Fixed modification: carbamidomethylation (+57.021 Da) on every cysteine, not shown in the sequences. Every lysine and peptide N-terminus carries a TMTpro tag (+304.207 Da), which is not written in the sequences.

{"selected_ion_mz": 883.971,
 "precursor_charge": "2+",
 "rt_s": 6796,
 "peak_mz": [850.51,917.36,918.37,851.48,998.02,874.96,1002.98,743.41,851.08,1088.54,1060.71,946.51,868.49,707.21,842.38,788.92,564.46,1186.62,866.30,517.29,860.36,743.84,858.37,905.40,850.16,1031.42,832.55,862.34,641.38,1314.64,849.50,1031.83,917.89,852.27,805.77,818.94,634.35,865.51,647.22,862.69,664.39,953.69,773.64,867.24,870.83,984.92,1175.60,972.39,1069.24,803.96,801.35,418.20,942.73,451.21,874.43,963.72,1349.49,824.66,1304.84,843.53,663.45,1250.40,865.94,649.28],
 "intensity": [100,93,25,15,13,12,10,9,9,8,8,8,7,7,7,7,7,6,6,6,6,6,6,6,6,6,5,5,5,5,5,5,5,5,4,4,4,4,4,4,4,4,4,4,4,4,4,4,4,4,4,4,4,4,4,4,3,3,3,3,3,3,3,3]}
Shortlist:
* IVFSVPIDQCIDG, probability 0.99
Elemental formula: C73[13C]7H128N16[15N]2O24S; Theoretical neutral mass: 1765.9245 Da; Bonds covered: 6 of 12; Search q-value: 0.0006; Residues the ladder does not order: S4-V5, P6-I7, Q9-G13
Annotation: y6 707.21, y8 917.36, b1 418.20, b2 517.29, b3 664.39, b5 850.51, b7 1060.71, b8 1175.60, b5-H2O 832.55, prec-H2O(2+) 874.96

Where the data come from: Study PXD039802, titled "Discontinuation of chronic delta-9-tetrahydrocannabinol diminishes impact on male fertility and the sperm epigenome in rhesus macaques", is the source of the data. This sample is of Macaca mulatta origin. Experimental condition: run type: fraction series; material: seminal fluid; mixed conditions: pre-THC, moderate THC, heavy THC and post-discontinuation samples plus pooled reference. Enzyme: trypsin. Instrument = Orbitrap Fusion. Expect fragment mass errors of up to 0.5 m/z.